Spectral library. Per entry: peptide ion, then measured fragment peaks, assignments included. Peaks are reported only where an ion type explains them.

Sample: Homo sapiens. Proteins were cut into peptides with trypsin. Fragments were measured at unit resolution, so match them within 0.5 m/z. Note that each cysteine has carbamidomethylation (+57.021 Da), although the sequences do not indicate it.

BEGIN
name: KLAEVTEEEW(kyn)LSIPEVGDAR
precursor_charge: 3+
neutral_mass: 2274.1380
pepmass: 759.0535
(372.3,11) y7 2+
(418.1,3) y4
(541.3,5) b5
(610.3,4) b10 2+
(614.8,2) y11-H2O 2+
(657.8,7) b11-H2O 2+
(667.3,9) b11 2+
(701.6,12) b12-H2O 2+ or b12-NH3 2+
(710.5,9) b12 2+
(743.3,100) y7
(744.4,50) y7 M+1
(767.0,9) b13 2+
(856.4,5) y8
(929.7,4) b16 2+
(943.4,12) y9
(944.6,8) y9 M+1
(1015.6,3) b18 2+
(1056.5,2) y10
(1219.5,1) b10
(1532.7,3) b13
END
How sure: 90%

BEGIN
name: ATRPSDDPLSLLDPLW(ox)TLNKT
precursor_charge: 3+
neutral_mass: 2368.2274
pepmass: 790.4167
(248.1,6) y2
(312.2,5) b3-NH3
(475.4,4) y4
(495.0,8) y8 2+
(568.3,17) b11-H2O 2+
(576.3,25) y5
(577.5,35) b11 2+
(634.1,84) b12 2+
(691.3,66) b13 2+
(743.5,14) b7
(750.8,37) b20 3+
(778.6,31) y6
(823.5,7) b8-NH3
(898.0,32) b16 2+
(948.2,19) b17 2+
(988.4,10) y8
(989.3,7) y8 M+1
(1061.7,100) b19 2+
(1085.6,17) y9-H2O
(1086.8,15) y9-H2O M+1
(1103.4,18) y9
(1153.5,7) b11
(1266.5,5) b12
(1381.8,4) b13
END
How sure: 85%

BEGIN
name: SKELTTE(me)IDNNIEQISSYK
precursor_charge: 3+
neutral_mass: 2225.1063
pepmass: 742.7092
(397.3,14) y3
(458.3,10) b4
(484.2,30) y4
(559.4,8) b5
(597.3,15) y5
(630.6,28) b11 2+
(687.2,38) b12 2+
(708.4,22) y6-NH3
(712.5,25) y12 2+
(725.2,69) y6
(726.3,21) y6 M+1
(784.1,10) y13 2+
(803.4,18) b7
(854.4,100) y7
(855.5,40) y7 M+1
(871.9,9) b15 2+
(885.3,11) y15 2+
(915.7,15) b16 2+
(967.6,15) y8
(968.6,11) y8 M+1
(1242.7,6) b11-NH3
(1259.6,7) b11
(1293.7,6) y11-NH3
(1372.8,4) b12
END
How sure: 85%